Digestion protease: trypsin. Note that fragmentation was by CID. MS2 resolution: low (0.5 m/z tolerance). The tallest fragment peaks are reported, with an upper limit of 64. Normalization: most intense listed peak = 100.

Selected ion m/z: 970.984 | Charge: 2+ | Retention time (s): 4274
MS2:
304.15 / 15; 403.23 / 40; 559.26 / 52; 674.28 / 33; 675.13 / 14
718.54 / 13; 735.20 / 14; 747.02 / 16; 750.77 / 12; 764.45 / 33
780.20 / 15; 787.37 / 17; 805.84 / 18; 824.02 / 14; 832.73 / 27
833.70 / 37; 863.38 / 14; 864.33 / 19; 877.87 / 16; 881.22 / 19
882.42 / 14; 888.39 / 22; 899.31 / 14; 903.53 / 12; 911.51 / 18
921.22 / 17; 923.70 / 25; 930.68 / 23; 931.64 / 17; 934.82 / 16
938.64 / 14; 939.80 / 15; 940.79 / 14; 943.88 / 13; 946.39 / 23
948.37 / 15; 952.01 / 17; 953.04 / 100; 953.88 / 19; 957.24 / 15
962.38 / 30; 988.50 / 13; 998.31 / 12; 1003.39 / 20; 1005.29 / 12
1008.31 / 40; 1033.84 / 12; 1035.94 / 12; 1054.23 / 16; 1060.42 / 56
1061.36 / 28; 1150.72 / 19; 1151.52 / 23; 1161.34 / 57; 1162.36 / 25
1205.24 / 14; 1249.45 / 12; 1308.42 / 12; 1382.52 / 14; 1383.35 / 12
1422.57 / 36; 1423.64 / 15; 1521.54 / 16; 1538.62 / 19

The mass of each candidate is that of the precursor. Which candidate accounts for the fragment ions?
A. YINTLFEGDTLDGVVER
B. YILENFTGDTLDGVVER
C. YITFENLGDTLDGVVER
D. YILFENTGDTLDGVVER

(B)
Series b and y, matched ions: 13 for A, 17 for B, 13 for C and 15 for D.

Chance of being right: 99%
Ion assignments: 304.15 y_2; 403.23 y_3; 559.26 y_5; 674.28 y_6; 787.37 y_7; 888.39 y_8; 1003.39 y_9; 1060.42 y_10; 1161.34 y_11; 1308.42 y_12; 1422.57 y_13; 832.73 y_15++; 780.20 b_6; 881.22 b_7; 1382.52 b_12; 1538.62 b_14; 863.38 b_7-H2O; 864.33 b_7-NH3; 1249.45 b_11-H2O; 1521.54 b_14-NH3; 675.13 y_6 M+1; 1061.36 y_10 M+1; 1162.36 y_11 M+1; 1383.35 b_12 M+1; 1423.64 y_13 M+1